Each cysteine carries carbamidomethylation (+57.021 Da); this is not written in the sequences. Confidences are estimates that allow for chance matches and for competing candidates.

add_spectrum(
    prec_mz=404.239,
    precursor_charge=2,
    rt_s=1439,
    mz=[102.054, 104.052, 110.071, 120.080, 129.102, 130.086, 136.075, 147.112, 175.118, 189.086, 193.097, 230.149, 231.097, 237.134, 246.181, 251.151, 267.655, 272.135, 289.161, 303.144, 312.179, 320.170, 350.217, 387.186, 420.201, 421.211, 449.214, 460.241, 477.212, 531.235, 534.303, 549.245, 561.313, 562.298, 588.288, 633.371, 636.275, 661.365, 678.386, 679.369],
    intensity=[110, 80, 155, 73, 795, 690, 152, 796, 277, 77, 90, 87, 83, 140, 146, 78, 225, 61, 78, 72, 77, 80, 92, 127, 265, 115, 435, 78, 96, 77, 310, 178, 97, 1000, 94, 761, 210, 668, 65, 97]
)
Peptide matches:
#1 KNTAFVK | 0.60
#2 other | 0.40
Observed mass: 806.463 Da
Peak identities:
147.11 y1
246.18 y2
679.37 y6
562.30 b5
661.37 b6
129.10 y1-H2O
130.09 y1-NH3
534.30 a5
633.37 a6
120.08 imm. F

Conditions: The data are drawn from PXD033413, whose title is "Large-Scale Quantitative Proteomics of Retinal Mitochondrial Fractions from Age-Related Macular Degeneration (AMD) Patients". The sample originates from Homo sapiens. Sample details: material: retinal pigment epithelium, organelle-enriched fraction; clinical group: no AMD (Minnesota Grading System stage 1). Digestion: trypsin. Instrument for these spectra: Orbitrap Fusion Lumos.